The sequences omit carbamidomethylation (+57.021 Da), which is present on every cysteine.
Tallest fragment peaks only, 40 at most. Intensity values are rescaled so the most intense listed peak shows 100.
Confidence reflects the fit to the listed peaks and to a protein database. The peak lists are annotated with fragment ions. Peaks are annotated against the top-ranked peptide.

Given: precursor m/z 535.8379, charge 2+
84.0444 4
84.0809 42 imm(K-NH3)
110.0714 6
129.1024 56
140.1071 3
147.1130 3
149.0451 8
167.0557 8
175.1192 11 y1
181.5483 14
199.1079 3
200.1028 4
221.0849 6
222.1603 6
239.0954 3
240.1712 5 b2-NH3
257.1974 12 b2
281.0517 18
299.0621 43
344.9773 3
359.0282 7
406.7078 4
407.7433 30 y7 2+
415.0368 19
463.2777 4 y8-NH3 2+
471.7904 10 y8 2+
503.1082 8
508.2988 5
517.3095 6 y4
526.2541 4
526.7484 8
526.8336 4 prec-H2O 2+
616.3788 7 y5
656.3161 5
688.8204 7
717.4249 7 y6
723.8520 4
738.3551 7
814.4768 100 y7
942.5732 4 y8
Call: KKPTVTK[+56.0262]GR, 80%
Observed mass: 1069.661 Da

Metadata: Organisms in this study: Escherichia coli and Homo sapiens. Enzyme used for proteolysis: trypsin. MS instrument: Orbitrap Eclipse | fragmentation: HCD.